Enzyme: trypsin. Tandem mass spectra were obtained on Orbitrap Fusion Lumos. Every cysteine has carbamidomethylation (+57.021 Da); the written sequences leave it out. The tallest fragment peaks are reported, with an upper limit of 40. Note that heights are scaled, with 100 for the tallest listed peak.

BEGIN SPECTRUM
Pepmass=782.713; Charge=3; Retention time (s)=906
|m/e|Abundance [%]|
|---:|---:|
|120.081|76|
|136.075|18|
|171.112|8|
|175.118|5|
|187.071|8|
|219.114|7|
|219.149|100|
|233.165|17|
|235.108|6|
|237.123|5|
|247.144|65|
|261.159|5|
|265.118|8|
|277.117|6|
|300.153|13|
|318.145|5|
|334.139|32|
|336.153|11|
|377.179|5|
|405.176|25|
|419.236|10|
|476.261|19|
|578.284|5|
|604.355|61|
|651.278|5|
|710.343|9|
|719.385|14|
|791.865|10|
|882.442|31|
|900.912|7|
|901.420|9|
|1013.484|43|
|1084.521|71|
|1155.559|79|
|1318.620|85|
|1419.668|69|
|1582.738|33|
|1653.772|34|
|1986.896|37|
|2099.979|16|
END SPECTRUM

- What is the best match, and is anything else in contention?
  VFIGEFAYTYAAMYDKGPFR
Confidence: 0.99

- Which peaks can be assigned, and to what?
  120.081 imm F | 136.075 imm Y | 171.112 int(IG) | 175.118 y1 | 187.071 int(GE) | 219.114 int(FA) | 219.149 a2 | 233.165 int(FI-CO) | 235.108 int(AY) | 237.123 int(YT-CO) | 247.144 b2 | 261.159 int(FI) | 265.118 int(YT) | 277.117 int(EF) | 300.153 int(IGE) | 318.145 int(AYT-H2O) | 334.139 int(GEF) | 336.153 int(AYT) | 405.176 int(GEFA) | 419.236 y3 | 476.261 y4 | 578.284 y10^2+ | 604.355 y5 | 710.343 y12^2+ | 719.385 y6 | 791.865 y13^2+ | 882.442 y7 | 900.912 y15^2+ | 901.420 y15^2+ iso1 | 1013.484 y8 | 1084.521 y9 | 1155.559 y10 | 1318.620 y11 | 1419.668 y12 | 1582.738 y13 | 1653.772 y14 | 1986.896 y17 | 2099.979 y18